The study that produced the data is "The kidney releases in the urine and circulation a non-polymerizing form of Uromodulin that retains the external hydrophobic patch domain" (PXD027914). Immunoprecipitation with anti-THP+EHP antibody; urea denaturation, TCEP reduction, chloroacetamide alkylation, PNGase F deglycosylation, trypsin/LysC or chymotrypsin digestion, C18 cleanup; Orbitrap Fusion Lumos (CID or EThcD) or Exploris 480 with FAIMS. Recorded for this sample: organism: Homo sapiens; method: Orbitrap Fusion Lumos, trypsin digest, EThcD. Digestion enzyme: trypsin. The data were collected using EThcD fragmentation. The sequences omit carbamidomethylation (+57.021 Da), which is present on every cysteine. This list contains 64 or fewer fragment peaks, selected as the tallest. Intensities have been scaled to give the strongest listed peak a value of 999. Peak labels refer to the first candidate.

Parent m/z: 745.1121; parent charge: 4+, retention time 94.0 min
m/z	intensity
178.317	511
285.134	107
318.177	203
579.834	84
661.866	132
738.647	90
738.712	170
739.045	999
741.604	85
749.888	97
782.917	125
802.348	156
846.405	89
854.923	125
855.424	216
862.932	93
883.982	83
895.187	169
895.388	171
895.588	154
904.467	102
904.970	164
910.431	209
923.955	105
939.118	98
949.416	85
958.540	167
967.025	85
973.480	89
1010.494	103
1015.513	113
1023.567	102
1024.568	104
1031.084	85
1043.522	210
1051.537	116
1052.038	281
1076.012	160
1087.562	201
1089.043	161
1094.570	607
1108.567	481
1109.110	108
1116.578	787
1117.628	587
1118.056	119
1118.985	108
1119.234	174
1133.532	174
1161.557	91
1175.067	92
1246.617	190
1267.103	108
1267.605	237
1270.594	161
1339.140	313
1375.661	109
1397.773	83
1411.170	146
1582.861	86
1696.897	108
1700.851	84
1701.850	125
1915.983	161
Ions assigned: b2 at 285.134, c7 at 802.348, c15^2 at 846.405, z17^2 at 854.923, y25^3 at 855.424, y17^2 at 862.932, c17^2 at 910.431, c8 at 949.416, c19^2 at 1010.494, z20^2 at 1015.513, c20^2 at 1076.012, z21^2 at 1089.043, c10 at 1133.532, z23^2 at 1175.067, c24^2 at 1267.103, c24^2+i at 1267.605, c11 at 1270.594, z26^2 at 1339.140
Candidate: FHEAQDGFAIHGINHAGVTMDVPAMVGR
Confidence in the match: probable
Elemental formula: C130H197N39O38S2
Calculated mass: 2976.4123 Da
Precursor error: +2.3 ppm
Explained intensity: 23%
Measured neutral mass: 2976.419 Da